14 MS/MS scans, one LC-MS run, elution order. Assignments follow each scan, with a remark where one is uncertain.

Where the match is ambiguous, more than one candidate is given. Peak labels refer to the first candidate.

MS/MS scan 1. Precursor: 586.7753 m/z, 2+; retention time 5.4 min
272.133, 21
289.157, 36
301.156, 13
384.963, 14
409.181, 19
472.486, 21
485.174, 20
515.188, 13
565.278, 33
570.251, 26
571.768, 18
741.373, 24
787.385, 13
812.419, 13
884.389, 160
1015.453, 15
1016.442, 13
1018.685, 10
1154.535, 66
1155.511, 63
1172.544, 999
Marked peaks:
289.157	y2
884.389	b7
272.133	y2-NH3
1172.544	parent
Match: M(ox)YNTEKTNR, probability 60%
Precursor neutral mass: 1171.536 Da

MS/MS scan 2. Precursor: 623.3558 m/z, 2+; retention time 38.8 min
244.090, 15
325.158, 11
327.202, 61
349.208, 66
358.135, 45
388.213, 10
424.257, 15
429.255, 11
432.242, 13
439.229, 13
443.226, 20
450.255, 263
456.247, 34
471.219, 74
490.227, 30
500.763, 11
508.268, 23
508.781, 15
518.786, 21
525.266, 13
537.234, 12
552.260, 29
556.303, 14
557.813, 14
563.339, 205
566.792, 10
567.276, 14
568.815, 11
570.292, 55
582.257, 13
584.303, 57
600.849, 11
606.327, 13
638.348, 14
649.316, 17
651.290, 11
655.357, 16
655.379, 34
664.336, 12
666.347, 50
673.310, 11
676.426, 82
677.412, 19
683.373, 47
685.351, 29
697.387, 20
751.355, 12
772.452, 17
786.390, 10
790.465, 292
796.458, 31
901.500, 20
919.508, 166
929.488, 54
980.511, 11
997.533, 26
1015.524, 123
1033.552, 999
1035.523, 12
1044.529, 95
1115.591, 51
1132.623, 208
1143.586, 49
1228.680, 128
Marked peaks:
349.208	y3
450.255	y4
563.339	y5
676.426	y6
790.465	y7
919.508	y8
1033.552	y9
1132.623	y10
327.202	b3
456.247	b4
570.292	b5
683.373	b6
796.458	b7
432.242	y4-H2O
772.452	y7-H2O
901.500	y8-H2O
508.268	y9-H2O(2+)
1115.591	y10-NH3
557.813	y10-H2O(2+)
666.347	b6-NH3
655.379	a6
358.135	int NEN
471.219	int NENL
Match: IVNENLITTTK, probability 99%
Bonds covered: 8 of 10; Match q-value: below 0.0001; Precursor neutral mass: 1244.697 Da

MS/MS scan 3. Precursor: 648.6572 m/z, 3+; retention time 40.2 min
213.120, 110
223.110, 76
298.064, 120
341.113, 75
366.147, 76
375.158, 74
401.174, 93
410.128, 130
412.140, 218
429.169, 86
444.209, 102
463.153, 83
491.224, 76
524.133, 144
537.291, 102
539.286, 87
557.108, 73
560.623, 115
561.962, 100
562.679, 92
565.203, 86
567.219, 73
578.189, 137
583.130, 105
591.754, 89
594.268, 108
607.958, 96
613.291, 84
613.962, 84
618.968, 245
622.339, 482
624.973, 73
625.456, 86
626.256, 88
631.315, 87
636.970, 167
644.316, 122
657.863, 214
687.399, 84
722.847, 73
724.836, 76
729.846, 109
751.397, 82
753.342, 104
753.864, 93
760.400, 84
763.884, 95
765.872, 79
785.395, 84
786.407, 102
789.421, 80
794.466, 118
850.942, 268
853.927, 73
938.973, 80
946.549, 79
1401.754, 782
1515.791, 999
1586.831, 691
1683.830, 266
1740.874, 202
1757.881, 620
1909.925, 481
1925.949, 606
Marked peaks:
537.291	y9(2+)
622.339	y11(2+)
657.863	y12(2+)
1401.754	y13
1515.791	y14
1586.831	y15
850.942	y16(2+)
1757.881	y17
429.169	b5
1683.830	y16-NH3
1740.874	y17-NH3
341.113	b4-NH3
Match: ADGNANSAGIDLGRYPQPK, probability 90%
Bonds covered: 8 of 18; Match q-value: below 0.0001; Protein match: TonB-linked outer membrane protein, SusC/RagA family (SAMN05444388_11728, A0A1M5VF23); Precursor neutral mass: 1942.950 Da

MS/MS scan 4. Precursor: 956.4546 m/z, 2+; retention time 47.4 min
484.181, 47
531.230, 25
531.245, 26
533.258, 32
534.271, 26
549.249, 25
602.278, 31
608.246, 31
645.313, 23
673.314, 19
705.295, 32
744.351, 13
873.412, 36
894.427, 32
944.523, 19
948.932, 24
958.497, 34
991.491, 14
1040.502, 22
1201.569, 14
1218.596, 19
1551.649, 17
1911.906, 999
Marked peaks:
1040.502	y10
531.245	b5
602.278	b6
673.314	b7
744.351	b8
1218.596	b13
1201.569	b13-NH3
1911.906	parent
Match: KADTDAAAQFGAAYPMGAR, probability 90%
Bonds covered: 6 of 18; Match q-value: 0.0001; Precursor neutral mass: 1910.895 Da

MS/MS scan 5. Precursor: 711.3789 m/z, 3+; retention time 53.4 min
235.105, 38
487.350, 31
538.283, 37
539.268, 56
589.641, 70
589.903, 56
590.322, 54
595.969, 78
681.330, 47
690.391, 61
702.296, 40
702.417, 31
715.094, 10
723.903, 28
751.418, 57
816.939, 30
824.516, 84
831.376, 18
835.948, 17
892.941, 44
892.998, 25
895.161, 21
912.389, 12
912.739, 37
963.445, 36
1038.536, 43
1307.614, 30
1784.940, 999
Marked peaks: no ion series assigned
Match: none found
Precursor neutral mass: 2131.115 Da

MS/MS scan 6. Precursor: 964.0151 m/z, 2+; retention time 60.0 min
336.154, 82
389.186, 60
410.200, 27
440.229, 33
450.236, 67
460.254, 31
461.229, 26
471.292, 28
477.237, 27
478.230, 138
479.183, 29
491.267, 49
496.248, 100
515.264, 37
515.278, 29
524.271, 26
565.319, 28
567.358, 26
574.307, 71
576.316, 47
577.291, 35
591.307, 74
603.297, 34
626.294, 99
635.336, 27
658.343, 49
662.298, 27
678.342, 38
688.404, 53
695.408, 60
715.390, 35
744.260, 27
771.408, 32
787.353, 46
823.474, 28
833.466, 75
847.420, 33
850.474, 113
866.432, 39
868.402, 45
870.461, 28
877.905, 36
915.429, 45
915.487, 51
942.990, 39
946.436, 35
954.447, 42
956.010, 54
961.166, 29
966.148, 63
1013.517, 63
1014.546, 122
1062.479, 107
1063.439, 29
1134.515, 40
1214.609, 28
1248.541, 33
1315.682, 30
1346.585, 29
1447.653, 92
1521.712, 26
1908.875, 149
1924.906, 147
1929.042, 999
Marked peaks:
688.404	y6
1214.609	y10
1315.682	y11
658.343	y11(2+)
771.408	y13(2+)
850.474	b8
870.461	y15-NH3(2+)
695.408	b7-H2O
833.466	b8-NH3
Match: IGSQILTHYPETVEIAR, probability 90%
Bonds covered: 5 of 16; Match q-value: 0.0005; Protein match: Magnesium chelatase subunit I (SAMN05444388_10792, A0A1M5QNE8); Precursor neutral mass: 1926.016 Da

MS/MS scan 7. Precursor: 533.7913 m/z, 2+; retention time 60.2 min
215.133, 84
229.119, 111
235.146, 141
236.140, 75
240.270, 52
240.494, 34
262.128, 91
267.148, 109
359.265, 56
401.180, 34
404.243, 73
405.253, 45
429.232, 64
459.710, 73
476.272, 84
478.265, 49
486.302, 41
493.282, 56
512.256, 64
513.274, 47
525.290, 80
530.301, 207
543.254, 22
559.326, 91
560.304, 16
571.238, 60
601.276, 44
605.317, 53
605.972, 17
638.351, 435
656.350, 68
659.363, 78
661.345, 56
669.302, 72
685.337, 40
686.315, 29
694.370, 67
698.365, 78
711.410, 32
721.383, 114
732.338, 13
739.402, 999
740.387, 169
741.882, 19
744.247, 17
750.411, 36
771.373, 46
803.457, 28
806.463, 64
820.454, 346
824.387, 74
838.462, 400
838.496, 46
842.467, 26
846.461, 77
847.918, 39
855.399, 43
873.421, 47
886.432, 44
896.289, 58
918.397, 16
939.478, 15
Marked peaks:
404.243	y4
638.351	y6
739.402	y7
838.462	y8
476.272	y9(2+)
229.119	b2
429.232	b4
721.383	y7-H2O
820.454	y8-H2O
Match: DLVTFSGISK, probability 99%
Bonds covered: 5 of 9; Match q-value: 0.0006; Protein match: Transcriptional regulator MraZ (mraZ, A0A1M5FTU9); Precursor neutral mass: 1065.568 Da

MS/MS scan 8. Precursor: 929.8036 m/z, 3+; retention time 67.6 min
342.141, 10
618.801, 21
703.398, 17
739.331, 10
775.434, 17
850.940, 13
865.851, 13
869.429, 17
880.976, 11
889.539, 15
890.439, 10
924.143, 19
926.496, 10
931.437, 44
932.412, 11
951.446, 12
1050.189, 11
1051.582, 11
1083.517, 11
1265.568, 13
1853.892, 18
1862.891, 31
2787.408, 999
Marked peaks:
775.434	y7
1051.582	y9
703.398	b7
924.143	parent-NH3(3+)
2787.408	parent
Match: IRGGYGVTGNDSSPDFLYLSTIGNKR, probability 60%
Precursor neutral mass: 2786.389 Da

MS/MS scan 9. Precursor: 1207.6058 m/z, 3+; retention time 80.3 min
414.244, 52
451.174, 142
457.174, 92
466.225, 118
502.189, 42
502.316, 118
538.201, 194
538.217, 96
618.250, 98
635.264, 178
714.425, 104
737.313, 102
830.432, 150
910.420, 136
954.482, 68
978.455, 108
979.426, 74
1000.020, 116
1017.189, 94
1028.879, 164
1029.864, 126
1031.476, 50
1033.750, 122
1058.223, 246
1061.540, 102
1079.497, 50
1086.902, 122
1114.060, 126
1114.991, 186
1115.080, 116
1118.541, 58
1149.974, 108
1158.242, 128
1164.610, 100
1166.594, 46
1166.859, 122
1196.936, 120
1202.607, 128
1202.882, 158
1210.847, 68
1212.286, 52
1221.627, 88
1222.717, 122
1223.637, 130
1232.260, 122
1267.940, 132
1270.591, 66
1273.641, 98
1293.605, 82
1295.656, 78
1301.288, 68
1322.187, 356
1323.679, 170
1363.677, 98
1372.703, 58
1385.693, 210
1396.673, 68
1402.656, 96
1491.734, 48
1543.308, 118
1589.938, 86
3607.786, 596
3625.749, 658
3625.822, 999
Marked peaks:
714.425	y7
1000.020	y19(2+)
1114.060	y21(2+)
1164.610	y22(2+)
1322.187	y25(2+)
451.174	b4
538.217	b5
635.264	b6
978.455	b9
1079.497	b10
1293.605	b12
1491.734	b14
1396.673	b26(2+)
Match: SFESSPETLTTITPMQSVVAAIEEKDDVNGVGIR, probability 90%
Bonds covered: 11 of 33; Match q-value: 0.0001; Protein match: Hypothetical lipoprotein (Fjoh_1436, A5FJZ6); Precursor neutral mass: 3619.796 Da

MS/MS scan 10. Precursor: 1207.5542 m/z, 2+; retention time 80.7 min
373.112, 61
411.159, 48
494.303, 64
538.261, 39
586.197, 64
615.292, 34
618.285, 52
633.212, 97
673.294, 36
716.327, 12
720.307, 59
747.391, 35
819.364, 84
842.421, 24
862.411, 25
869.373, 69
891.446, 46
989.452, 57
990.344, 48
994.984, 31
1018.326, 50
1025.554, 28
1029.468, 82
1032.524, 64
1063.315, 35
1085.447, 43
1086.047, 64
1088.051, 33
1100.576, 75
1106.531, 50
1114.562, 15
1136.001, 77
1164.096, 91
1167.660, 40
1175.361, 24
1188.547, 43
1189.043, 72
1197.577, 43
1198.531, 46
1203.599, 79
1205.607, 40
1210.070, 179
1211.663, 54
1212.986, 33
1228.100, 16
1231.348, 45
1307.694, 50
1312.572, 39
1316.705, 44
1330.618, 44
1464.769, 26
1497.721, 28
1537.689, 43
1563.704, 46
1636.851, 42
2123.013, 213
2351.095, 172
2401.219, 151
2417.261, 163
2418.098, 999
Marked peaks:
819.364	y7
1203.599	y11
1316.705	y12
891.446	y16(2+)
2123.013	y19
633.212	b6
1312.572	b12
1198.531	parent-H2O(2+)
Match: M(ox)GSPEDFGNFITAVIHEGSFDK, probability 90%
Bonds covered: 6 of 21; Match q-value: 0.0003; Precursor neutral mass: 2413.094 Da

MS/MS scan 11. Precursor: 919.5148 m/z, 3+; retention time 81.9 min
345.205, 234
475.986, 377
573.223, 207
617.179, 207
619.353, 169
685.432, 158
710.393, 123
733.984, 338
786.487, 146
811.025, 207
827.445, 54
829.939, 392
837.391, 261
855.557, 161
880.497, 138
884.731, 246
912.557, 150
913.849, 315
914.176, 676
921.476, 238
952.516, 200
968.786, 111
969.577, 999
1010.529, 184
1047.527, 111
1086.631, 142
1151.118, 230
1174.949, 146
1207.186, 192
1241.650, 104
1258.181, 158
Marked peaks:
685.432	y6
912.557	y9
969.577	y10
619.353	b5
913.849	parent-NH3(3+)
914.176	parent-NH3(3+) iso1
Match: VEVYKGVVPIEFGADALGGAVNLITPK, probability 60%
Precursor neutral mass: 2755.523 Da

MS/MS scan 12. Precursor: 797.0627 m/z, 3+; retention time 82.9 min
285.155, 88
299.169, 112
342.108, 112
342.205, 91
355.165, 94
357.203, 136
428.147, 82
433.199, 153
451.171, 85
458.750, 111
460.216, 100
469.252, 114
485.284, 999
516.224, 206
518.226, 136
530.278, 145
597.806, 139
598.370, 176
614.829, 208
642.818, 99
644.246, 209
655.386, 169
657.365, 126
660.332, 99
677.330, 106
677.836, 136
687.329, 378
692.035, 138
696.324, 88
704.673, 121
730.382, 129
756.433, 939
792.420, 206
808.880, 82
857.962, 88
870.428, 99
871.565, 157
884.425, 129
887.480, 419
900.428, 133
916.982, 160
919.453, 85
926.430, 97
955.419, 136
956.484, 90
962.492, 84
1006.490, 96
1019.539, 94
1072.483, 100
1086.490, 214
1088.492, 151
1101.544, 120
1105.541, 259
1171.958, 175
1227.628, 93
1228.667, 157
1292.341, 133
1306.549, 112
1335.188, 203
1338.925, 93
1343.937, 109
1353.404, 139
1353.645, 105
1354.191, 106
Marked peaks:
485.284	y4
598.370	y5
655.386	y6
756.433	y7
887.480	y8
1105.541	y10
342.205	b3
687.329	b6
900.428	b8
1086.490	b10
1353.645	b13-H2O
285.155	int NVA
451.171	int SMMT
Match: IEVTEDNVADVVSMMTGIPVNR, probability 90%
Bonds covered: 10 of 21; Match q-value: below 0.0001; Precursor neutral mass: 2388.166 Da

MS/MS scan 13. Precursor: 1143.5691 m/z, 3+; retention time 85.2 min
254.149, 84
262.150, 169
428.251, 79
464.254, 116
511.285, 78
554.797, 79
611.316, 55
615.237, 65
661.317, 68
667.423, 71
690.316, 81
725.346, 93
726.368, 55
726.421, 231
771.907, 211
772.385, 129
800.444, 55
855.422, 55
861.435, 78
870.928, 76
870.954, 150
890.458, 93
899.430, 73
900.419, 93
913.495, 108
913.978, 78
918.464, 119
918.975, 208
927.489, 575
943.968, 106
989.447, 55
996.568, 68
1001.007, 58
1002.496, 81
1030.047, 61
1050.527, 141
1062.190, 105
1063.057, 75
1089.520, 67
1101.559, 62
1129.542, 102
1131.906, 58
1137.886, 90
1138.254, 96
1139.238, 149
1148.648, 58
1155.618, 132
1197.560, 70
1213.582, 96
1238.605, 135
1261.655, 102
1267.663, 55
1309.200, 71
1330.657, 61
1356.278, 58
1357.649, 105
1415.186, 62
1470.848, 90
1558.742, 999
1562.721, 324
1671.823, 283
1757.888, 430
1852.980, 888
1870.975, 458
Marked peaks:
262.150	y2
464.254	y4
611.316	y5
725.346	y6
899.430	y8
1558.742	y14
1671.823	y15
943.968	y17(2+)
1330.657	b12
1757.888	b16
1870.975	b17
1357.649	y25-NH3(2+)
1852.980	b17-H2O
1137.886	parent-NH3(3+)
254.149	int PGV
428.251	int TVIN
Match: DLLQNNTTDITTVINTIPGVFMQSSNFTTSR, probability 90%
Bonds covered: 9 of 30; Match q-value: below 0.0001; Protein match: Iron complex outermembrane recepter protein (SAMN05444388_103414, A0A1M5LCE9); Precursor neutral mass: 3427.685 Da

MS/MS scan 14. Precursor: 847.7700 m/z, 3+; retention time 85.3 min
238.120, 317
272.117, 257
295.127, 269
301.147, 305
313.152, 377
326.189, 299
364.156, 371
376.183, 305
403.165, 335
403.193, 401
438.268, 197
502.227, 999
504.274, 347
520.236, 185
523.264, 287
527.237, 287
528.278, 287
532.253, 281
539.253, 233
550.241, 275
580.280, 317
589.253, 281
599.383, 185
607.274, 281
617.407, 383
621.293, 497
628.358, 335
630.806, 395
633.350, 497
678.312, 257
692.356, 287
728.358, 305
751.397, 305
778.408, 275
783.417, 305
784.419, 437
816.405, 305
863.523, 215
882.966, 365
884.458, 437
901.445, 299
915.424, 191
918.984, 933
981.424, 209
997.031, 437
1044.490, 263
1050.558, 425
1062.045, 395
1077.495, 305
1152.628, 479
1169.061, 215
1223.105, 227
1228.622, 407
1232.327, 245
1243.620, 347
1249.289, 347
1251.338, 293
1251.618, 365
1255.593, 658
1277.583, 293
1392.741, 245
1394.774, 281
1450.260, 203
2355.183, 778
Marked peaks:
1050.558	y8
1392.741	y12
882.966	y16(2+)
2355.183	y22
550.241	b5
607.274	b6
1277.583	b14
403.193	b4-H2O
589.253	b6-H2O
Match: VSSFEGVAAETAGALTLYFTEHLK, probability 90%
Bonds covered: 7 of 23; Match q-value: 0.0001; Precursor neutral mass: 2540.288 Da

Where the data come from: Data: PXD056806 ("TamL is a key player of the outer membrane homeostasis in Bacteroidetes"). The sample was prepared from Flavobacterium johnsoniae. Outer membrane or OMV proteins digested by FASP with trypsin; nanoLC (C18 Aurora 25 cm, 60 min gradient) on timsTOF Pro with DDA-PASEF. Experimental condition: medium: CYE medium. The proteins had been digested by trypsin. Acquisition instrument: timsTOF Pro.